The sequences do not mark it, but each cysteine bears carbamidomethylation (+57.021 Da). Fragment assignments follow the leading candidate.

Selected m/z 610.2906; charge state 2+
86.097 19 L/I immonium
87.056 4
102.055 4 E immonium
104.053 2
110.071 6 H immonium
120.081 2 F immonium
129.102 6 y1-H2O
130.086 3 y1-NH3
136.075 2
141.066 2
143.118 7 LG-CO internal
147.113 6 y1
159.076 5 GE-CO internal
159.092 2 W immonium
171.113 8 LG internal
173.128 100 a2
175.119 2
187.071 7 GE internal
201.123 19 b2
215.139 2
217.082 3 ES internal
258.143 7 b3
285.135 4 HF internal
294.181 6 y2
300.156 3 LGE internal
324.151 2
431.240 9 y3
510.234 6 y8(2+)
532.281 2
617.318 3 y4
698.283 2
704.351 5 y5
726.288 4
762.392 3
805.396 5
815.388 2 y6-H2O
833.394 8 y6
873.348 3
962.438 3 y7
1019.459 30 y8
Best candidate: SLGEESWHFK (prob. 0.99)
Mods: none
Matched intensity: 89%
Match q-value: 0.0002
Protein's organism: Mus musculus
Residues the ladder does not order: S1-L2

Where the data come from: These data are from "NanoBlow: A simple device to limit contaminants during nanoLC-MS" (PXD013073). Source species: Mus musculus. Experimental condition: material: brain tryptic digest; dose: 500 ng peptide injected. For digestion, trypsin was used. For these measurements the instrument was Q Exactive and fragmentation was done by HCD.